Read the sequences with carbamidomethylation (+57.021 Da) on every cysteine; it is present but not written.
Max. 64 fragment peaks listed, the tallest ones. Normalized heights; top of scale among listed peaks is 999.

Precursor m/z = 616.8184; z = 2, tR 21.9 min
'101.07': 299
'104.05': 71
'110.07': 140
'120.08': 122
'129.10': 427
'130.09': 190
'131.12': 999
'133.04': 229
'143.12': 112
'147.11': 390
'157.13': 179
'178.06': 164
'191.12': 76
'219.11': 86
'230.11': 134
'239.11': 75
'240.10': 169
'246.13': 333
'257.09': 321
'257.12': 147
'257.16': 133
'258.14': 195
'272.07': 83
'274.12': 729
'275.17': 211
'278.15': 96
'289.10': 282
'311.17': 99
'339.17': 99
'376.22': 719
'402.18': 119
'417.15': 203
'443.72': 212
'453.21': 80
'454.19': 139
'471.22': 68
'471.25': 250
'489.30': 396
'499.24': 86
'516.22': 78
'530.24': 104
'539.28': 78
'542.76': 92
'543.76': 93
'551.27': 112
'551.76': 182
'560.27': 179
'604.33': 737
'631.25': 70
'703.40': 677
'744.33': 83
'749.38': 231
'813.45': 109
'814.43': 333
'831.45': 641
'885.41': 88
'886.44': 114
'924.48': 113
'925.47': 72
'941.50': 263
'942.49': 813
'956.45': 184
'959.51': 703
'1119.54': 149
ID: LCQQVDITQK
Match confidence: 99%
Modified residues: only the fixed ones
Elemental formula: C51H89N15O18S
Calculated mass: 1231.6231 Da
Precursor error: -0.7 ppm
Explained intensity: 70%
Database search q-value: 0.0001
Taxon: Homo sapiens
Precursor neutral mass: 1231.622 Da
Order not fixed by the main ion series: none
Ions assigned: {"147.11": "y1", "275.17": "y2", "376.22": "y3", "489.30": "y4", "604.33": "y5", "703.40": "y6", "831.45": "y7", "959.51": "y8", "1119.54": "y9", "560.27": "y9^2", "274.12": "b2", "402.18": "b3", "530.24": "b4", "744.33": "b6", "129.10": "y1-18", "130.09": "y1-17", "257.16": "y2-18", "258.14": "y2-17", "813.45": "y7-18", "814.43": "y7-17", "941.50": "y8-18", "942.49": "y8-17", "471.25": "y8-18^2", "551.27": "y9-18^2", "551.76": "y9-17^2", "246.13": "a2", "230.11": "internal TQ", "257.12": "internal QQ", "289.10": "internal CQ", "417.15": "internal CQQ", "471.22": "internal QQVD", "516.22": "internal CQQV", "101.07": "immonium Q", "133.04": "immonium C(cam)"}

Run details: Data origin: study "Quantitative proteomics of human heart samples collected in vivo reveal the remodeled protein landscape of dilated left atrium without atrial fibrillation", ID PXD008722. The sample was sourced from Homo sapiens. Sample conditions: material: right atrium biopsy; clinical group: mitral valve regurgitation; fraction: 2. Digest: trypsin. MS instrument: Q Exactive | fragmentation: HCD.